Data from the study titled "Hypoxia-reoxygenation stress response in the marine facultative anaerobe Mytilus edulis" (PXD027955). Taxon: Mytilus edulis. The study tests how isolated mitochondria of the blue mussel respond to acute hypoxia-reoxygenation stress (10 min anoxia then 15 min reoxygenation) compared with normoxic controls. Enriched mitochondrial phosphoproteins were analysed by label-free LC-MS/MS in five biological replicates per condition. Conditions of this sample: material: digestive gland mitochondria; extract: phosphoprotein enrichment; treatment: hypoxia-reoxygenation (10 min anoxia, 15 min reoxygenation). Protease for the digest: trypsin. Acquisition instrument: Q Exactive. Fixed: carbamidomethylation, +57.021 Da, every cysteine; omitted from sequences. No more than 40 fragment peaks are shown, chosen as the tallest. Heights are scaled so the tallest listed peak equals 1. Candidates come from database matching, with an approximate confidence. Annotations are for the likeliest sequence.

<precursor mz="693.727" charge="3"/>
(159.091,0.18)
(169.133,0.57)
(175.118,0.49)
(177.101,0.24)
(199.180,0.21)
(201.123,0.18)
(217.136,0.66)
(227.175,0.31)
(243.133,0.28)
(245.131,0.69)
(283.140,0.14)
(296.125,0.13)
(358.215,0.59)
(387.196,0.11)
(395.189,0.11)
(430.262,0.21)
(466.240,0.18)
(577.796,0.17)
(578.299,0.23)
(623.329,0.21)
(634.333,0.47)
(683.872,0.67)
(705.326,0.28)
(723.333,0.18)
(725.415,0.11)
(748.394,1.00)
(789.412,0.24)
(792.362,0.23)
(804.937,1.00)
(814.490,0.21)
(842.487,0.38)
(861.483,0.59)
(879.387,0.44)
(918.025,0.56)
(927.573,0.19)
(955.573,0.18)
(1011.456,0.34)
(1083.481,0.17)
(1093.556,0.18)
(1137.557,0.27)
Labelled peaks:
| m/z | ion |
|---|---|
| 175.118 | y1 |
| 199.180 | internal LL-CO |
| 201.123 | internal IS |
| 217.136 | a2 |
| 227.175 | internal LL |
| 243.133 | internal LE |
| 245.131 | b2 |
| 358.215 | b3 |
| 387.196 | y3 |
| 466.240 | internal PRPD |
| 577.796 | y10^2+ |
| 578.299 | y10^2+ 13C |
| 623.329 | y5-NH3 |
| 634.333 | y11^2+ |
| 683.872 | y12^2+ |
| 748.394 | y13^2+ |
| 804.937 | y14^2+ |
| 861.483 | y15^2+ |
| 918.025 | y16^2+ |
| 1137.557 | y10-NH3 |
Assignment: LMLLLEVISGEQLPRPDR, probability 99%
Mods: none
Chemical formula: C92H159N25O27S
Source protein: F-actin cross-linking protein (MEDL_7186, A0A8S3Q5J1)
Protein positions: 62-79
Species: Mytilus edulis
Precursor neutral mass: 2078.159 Da
Order taken from the database: L1-M2, S9-R15, P16-D17